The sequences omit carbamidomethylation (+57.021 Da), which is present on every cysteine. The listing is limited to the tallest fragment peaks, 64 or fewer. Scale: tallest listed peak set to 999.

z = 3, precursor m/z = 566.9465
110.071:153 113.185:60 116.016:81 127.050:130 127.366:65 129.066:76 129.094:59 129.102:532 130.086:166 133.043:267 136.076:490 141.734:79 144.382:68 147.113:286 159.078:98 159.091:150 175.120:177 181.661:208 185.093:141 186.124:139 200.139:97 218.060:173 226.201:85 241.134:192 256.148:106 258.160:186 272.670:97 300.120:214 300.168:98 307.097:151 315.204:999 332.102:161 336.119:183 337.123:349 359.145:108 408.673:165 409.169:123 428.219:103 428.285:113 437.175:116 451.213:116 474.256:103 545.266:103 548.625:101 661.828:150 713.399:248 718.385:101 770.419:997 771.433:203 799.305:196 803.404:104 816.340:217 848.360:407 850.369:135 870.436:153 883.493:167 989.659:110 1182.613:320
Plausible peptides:
  CGNGKPSDLGGNNLPAK (very high)
Modifications: only the fixed ones; Theoretical neutral mass: 1697.8155 Da; Intensity explained: 52%; Cleavages seen: 9 of 16; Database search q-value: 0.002; From protein: Diacylglycerol acyltransferase/mycolyltransferase Ag85A (fbpA, P9WQP3); Location: 254-270; Taxon: Mycobacterium tuberculosis; Termini: one end was not made by the enzyme
Fragment matches:
110.071 153 ?
113.185 60 ?
116.016 81 ?
127.050 130 ?
127.366 65 ?
129.066 76 ?
129.094 59 ?
129.102 532 y1-18
130.086 166 y1-17
133.043 267 a1
136.076 490 ?
141.734 79 ?
144.382 68 ?
147.113 286 y1
159.078 98 ?
159.091 150 ?
175.120 177 ?
181.661 208 ?
185.093 141 int(PS)
186.124 139 int(GK)
200.139 97 y2-18
218.060 173 b2
226.201 85 ?
241.134 192 ?
256.148 106 ?
258.160 186 ?
272.670 97 ?
300.120 214 int(PSD)
300.168 98 int(NGK)
307.097 151 ?
315.204 999 y3
332.102 161 b3
336.119 183 ?
337.123 349 ?
359.145 108 ?
408.673 165 b8^2+
409.169 123 ?
428.219 103 int(KPSD)
428.285 113 y4
437.175 116 ?
451.213 116 ?
474.256 103 ?
545.266 103 ?
548.625 101 ?
661.828 150 ?
713.399 248 y7
718.385 101 ?
770.419 997 y8
771.433 203 ?
799.305 196 b8-17
803.404 104 ?
816.340 217 b8
848.360 407 ?
850.369 135 ?
870.436 153 ?
883.493 167 y9
989.659 110 ?
1182.613 320 y12

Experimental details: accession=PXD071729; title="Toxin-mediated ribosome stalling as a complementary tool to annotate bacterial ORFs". Sample source (organism): Mycobacterium tuberculosis H37Rv. Peptides were generated by digestion with trypsin. The peptides were measured on Orbitrap Eclipse.